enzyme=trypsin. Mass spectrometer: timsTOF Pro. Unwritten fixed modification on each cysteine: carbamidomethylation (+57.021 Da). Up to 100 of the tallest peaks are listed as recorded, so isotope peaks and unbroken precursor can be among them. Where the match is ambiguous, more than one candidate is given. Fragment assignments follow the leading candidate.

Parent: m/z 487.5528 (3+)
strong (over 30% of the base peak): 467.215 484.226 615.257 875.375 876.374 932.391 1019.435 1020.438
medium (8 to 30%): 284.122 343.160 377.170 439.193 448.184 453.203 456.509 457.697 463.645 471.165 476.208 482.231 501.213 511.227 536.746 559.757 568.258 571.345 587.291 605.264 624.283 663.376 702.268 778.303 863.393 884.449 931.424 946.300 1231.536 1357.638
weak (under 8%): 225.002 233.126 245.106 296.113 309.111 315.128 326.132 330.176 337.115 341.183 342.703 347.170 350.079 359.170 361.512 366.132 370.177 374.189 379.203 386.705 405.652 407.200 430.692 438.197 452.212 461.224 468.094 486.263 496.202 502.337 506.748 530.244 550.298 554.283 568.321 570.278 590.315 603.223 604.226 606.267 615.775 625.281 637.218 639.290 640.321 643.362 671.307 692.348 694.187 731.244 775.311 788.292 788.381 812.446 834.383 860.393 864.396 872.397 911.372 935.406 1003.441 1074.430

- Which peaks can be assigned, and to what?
  347.170 y3, 484.226 y4, 615.257 y5, 875.375 y7, 438.197 y7++, 932.391 y8, 1019.435 y9, 559.757 y10++, 624.283 y11++, 343.160 b3, 457.697 y8-H2O++, 501.213 y9-H2O++, 615.775 y11-NH3++, 326.132 b3-NH3, 341.183 int VSGP, 876.374 y7 iso1, 1020.438 y9 iso1

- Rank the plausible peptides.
  1) NVEVSGPYMHDGR (90%)

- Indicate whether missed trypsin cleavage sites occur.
  No site was missed.

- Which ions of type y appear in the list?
  y3, y4, y5, y7, y8, y9, y10 and y11.

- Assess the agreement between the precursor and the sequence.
  The calculated value is m/z 487.5577, and the resulting error is -10.1 ppm.

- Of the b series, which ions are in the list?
  b3.